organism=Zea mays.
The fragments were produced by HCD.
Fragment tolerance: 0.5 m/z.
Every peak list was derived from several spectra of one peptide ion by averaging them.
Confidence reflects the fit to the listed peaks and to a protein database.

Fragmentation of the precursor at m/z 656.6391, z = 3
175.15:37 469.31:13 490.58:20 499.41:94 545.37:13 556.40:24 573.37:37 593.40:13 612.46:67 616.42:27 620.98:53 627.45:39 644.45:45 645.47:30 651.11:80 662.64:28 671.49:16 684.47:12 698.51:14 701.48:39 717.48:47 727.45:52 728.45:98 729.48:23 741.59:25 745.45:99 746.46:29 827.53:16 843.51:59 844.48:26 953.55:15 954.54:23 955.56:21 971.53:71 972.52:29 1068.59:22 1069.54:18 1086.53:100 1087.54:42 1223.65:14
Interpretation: RDGLMATHDQDTASFFR [0.99]
Modified residues: none
Theoretical neutral mass: 1966.8956 Da
Bond coverage: 11 of 16
Stretches of unproven order: R1-M5
Annotation:
- 175.15: y1
- 469.31: y3
- 490.58: b9-H2O²⁺
- 499.41: b9²⁺
- 545.37: a5
- 556.40: y4
- 573.37: b5
- 612.46: y10²⁺
- 616.42: a6
- 620.98: b11²⁺
- 627.45: y5
- 644.45: b6
- 651.11: p-H2O³⁺
- 662.64: b12-H2O²⁺ or y11²⁺
- 671.49: b12²⁺
- 698.51: y12²⁺
- 717.48: a7
- 727.45: b7-H2O
- 728.45: y6
- 729.48: y6 13C
- 741.59: b14-H2O²⁺
- 745.45: b7
- 746.46: b7 13C
- 843.51: y7
- 844.48: y7 13C
- 953.55: y8-H2O
- 954.54: y8-NH3
- 971.53: y8
- 972.52: y8 13C
- 1068.59: y9-H2O
- 1069.54: y9-H2O 13C
- 1086.53: y9
- 1087.54: y9 13C
- 1223.65: y10